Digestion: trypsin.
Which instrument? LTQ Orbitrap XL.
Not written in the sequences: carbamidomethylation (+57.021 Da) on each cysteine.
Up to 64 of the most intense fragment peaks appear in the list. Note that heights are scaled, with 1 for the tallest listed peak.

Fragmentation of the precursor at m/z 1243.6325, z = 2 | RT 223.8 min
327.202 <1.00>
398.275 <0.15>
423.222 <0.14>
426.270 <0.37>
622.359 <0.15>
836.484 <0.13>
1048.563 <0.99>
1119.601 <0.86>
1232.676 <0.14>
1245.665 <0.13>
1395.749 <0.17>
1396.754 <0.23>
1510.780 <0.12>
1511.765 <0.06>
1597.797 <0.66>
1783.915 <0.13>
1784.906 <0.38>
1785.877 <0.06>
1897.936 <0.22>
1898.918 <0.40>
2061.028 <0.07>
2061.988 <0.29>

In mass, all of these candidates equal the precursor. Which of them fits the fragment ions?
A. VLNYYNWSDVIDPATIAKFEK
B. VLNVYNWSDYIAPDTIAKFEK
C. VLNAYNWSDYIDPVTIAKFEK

Best fit: B
The matched b and y ions number 6 for A, 13 for B and 4 for C.

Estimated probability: 99%
Assigned peaks: 327.202 -> b_3, 1048.563 -> y_9, 1119.601 -> y_10, 1597.797 -> y_14, 426.270 -> b_4, 1396.754 -> y_12 iso1, 1897.936 -> y_16, 1395.749 -> y_12, 622.359 -> y_5, 398.275 -> a_4, 1232.676 -> y_11, 423.222 -> y_3, 836.484 -> y_7, 1783.915 -> y_15, 1510.780 -> y_13